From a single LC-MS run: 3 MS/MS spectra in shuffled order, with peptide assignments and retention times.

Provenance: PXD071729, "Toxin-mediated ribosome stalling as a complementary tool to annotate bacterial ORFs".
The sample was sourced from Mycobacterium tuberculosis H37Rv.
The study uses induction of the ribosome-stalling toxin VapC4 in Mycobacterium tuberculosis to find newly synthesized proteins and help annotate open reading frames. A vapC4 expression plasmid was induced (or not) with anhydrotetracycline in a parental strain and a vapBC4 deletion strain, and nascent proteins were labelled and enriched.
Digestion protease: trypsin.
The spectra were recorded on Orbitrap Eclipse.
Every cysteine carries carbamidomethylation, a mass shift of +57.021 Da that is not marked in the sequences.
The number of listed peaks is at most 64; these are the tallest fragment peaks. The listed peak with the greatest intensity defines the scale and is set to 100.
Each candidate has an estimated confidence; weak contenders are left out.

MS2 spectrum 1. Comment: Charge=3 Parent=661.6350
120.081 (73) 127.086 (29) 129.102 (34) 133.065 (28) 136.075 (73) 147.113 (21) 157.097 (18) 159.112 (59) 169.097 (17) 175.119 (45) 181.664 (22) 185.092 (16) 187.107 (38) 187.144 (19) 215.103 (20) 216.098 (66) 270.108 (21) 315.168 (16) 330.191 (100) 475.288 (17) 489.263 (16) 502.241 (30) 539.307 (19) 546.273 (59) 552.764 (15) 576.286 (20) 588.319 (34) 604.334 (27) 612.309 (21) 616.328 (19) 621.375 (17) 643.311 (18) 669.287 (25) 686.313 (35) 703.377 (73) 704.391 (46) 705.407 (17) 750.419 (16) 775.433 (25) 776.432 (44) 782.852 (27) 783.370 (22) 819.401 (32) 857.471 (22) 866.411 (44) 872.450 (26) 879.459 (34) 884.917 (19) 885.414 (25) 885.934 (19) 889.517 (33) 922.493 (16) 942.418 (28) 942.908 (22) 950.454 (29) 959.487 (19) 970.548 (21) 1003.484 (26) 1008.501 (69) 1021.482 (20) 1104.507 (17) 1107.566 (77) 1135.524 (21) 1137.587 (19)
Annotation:
* 175.12 = y1
* 616.33 = y5
* 866.41 = y7
* 1003.48 = y8
* 502.24 = y8^2+
* 1104.51 = y9
* 552.76 = y9^2+
* 782.85 = y13^2+
* 884.92 = y15^2+
* 942.42 = y16^2+
* 215.10 = b2
* 686.31 = y6-NH3
* 187.11 = a2
* 120.08 = immonium F
* 136.08 = immonium Y
* 885.41 = y15^2+ iso1
Candidate sequences:
1. VDGFEETTTHYSPSAWR	confident
tR = 85.2 min

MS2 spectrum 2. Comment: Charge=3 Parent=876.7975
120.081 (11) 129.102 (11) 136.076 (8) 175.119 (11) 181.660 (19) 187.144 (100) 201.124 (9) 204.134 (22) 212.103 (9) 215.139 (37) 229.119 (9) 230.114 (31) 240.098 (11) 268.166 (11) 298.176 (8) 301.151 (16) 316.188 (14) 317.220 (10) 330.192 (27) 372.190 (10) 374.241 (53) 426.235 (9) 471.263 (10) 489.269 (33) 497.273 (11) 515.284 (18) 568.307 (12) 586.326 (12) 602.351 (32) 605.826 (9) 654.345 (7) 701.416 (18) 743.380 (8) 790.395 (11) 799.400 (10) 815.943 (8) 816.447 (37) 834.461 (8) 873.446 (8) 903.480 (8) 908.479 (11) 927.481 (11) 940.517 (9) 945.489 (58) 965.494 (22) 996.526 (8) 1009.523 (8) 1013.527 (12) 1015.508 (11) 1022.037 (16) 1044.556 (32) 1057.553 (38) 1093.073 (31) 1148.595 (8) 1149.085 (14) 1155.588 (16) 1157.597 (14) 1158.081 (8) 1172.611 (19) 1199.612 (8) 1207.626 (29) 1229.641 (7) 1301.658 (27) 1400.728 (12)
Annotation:
* 204.13 = y2
* 317.22 = y3
* 374.24 = y4
* 489.27 = y5
* 602.35 = y6
* 701.42 = y7
* 816.45 = y8
* 945.49 = y9
* 1044.56 = y10
* 1172.61 = y11
* 1301.66 = y12
* 1400.73 = y13
* 908.48 = y17^2+
* 965.49 = y18^2+
* 1022.04 = y19^2+
* 1057.55 = y20^2+
* 1093.07 = y21^2+
* 1207.63 = y23^2+
* 215.14 = b2
* 316.19 = b3
* 515.28 = b5
* 586.33 = b6
* 129.10 = y1-H2O
* 927.48 = y9-H2O
* 1155.59 = y11-NH3
* 1013.53 = y19-NH3^2+
* 1148.60 = y22-NH3^2+
* 298.18 = b3-H2O
* 426.24 = b4-H2O
* 497.27 = b5-H2O
* 568.31 = b6-H2O
* 605.83 = b12-H2O^2+
* 187.14 = a2
* 201.12 = internal TV
* 212.10 = internal TQ-H2O
* 229.12 = internal VE
* 230.11 = internal TQ
* 301.15 = internal TQA
* 372.19 = internal TQAA
Candidate sequences:
1. TLTQAALNADKTVEQVEDVLDGLGK	confident
tR = 118.3 min

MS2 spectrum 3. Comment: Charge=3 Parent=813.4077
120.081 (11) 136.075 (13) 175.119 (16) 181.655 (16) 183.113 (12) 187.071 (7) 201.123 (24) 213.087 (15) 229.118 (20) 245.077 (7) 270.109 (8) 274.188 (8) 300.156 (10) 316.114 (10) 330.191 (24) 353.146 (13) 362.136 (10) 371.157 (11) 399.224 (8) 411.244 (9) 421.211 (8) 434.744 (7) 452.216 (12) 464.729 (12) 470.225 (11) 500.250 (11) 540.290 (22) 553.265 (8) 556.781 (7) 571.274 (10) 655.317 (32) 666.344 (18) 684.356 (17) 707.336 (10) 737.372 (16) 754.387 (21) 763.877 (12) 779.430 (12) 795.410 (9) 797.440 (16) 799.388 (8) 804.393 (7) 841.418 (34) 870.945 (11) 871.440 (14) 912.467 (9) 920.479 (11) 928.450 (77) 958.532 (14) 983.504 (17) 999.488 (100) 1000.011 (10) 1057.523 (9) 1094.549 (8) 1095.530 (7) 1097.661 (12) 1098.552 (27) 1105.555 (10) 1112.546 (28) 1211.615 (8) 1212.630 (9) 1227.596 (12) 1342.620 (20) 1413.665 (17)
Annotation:
* 175.12 = y1
* 274.19 = y2
* 411.24 = y3
* 540.29 = y4
* 655.32 = y5
* 754.39 = y6
* 841.42 = y7
* 421.21 = y7^2+
* 928.45 = y8
* 464.73 = y8^2+
* 999.49 = y9
* 500.25 = y9^2+
* 1098.55 = y10
* 1227.60 = y11
* 1342.62 = y12
* 1413.67 = y13
* 707.34 = y13^2+
* 763.88 = y14^2+
* 870.95 = y16^2+
* 920.48 = y17^2+
* 1105.56 = y21^2+
* 737.37 = y21^3+
* 229.12 = b2
* 799.39 = b8
* 912.47 = b9
* 1211.62 = b12
* 201.12 = a2
* 187.07 = internal AD
* 213.09 = internal DP
* 245.08 = internal DE
* 270.11 = internal PDG
* 300.16 = internal LAD
* 316.11 = internal ADE
* 371.16 = internal PDGT
* 470.23 = internal PDGTV
* 571.27 = internal PDGTVT
* 871.44 = y16^2+ iso1
Candidate sequences:
1. LDPDGTVTLLADEVASSVDEHVR	confident
tR = 117.1 min